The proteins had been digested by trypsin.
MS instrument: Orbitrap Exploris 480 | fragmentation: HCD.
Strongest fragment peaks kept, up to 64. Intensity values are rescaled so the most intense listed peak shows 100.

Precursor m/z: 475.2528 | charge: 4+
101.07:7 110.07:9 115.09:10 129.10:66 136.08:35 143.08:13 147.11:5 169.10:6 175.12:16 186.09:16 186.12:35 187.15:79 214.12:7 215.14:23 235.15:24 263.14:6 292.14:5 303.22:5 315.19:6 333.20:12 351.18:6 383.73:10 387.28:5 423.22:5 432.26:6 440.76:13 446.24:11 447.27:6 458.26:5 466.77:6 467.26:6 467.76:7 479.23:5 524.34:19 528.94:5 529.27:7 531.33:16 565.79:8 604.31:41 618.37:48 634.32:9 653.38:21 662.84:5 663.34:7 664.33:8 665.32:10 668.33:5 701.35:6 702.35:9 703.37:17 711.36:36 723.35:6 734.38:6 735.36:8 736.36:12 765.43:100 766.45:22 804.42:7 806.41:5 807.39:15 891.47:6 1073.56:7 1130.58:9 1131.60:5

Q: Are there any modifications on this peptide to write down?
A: No modifications to list.

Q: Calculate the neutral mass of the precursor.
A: 1896.982 Da, where the mass equals 4 times (m/z − 1.00728).

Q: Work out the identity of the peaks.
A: y1 175.12; y2 303.22; y3 432.26; y5 604.31; y6 703.37; y7 804.42; y10 1073.56; y11 1130.58; y11 2+ 565.79; y12 2+ 634.32; y12 3+ 423.22; y13 2+ 662.84; y14 2+ 711.36; y15 3+ 528.94; b2 215.14; y4-H2O 529.27; y14-H2O 2+ 702.35; a2 187.15; PGH internal 292.14; immonium H 110.07; immonium Y 136.08

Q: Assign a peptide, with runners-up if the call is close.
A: TLVYPGHGPATTVGDEKR
Assignment confidence: high, 99%

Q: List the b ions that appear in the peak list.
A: b2.

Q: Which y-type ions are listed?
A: y1, y2, y3, y5, y6, y7, y10, y11, y12, y13, y14 and y15.